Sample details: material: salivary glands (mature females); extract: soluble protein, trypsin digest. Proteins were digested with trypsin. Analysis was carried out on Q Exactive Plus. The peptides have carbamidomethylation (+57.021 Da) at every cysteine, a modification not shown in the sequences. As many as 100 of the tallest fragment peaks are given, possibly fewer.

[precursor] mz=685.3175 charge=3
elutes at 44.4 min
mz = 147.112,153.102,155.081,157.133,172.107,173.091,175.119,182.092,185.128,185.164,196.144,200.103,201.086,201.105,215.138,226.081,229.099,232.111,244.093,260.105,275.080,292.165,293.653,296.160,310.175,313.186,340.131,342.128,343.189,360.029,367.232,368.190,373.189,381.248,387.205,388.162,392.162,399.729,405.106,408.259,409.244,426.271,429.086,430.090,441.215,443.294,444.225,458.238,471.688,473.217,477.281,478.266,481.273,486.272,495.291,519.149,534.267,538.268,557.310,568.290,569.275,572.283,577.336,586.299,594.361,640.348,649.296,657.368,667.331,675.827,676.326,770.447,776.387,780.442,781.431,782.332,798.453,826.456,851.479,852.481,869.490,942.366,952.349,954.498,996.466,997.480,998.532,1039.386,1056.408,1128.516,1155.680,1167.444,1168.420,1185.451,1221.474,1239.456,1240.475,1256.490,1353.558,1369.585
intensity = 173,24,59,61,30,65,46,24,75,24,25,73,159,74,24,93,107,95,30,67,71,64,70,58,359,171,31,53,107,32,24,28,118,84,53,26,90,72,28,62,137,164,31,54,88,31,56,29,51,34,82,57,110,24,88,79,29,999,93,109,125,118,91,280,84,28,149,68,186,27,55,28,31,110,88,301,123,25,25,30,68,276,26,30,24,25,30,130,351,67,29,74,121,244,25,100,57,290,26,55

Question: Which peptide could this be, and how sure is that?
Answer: QALLCVLAENCDEPMYK [firm]

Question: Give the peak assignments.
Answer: 538.268 is y(4); 310.175 is y(2); 1056.408 is y(8); 782.332 is y(6); 1256.490 is y(10); 586.299 is b(5); 942.366 is y(7); 1185.451 is y(9); 147.112 is y(1); 313.186 is b(3); 426.271 is b(4); 201.086 is internal AE; 649.296 is y(5)-H2O; 409.244 is b(4)-NH3; 1039.386 is y(8)-NH3; 569.275 is b(5)-NH3; 798.453 is b(7); 1168.420 is y(9)-NH3; 373.189 is internal LCV; 780.442 is b(7)-H2O; 568.290 is b(5)-H2O; 229.099 is internal PM; 1239.456 is y(10)-NH3; 232.111 is internal CV-CO; 226.081 is internal EN-H2O; 392.162 is internal PMY; 441.215 is y(3); 781.431 is b(7)-NH3; 519.149 is internal ENCD; 185.128 is internal AL; 201.105 is internal PM-CO; 1167.444 is y(9)-H2O; 200.103 is b(2); 275.080 is internal NC; 869.490 is b(8); 260.105 is internal CV; 173.091 is internal AE-CO; 292.165 is y(2)-H2O; 408.259 is b(4)-H2O; 157.133 is internal AL-CO; 296.160 is b(3)-NH3; 444.225 is internal CVLA; 1369.585 is y(11); 342.128 is internal DEP; 387.205 is internal LLC; 471.688 is y(7)^2; 244.093 is internal EN; 172.107 is a(2); 998.532 is b(9); 458.238 is internal ALLC; 405.106 is internal CDE; 851.479 is b(8)-H2O; 182.092 is b(2)-H2O; 486.272 is internal LLCV

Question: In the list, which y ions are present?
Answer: y1, y2, y3, y4, y6, y7, y8, y9, y10 and y11.

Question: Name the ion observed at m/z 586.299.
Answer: m/z 586.299 corresponds to b(5), i.e. the first 5 residues (QALLC), charge 1+.

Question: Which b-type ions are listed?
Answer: b2, b3, b4, b5, b7, b8 and b9.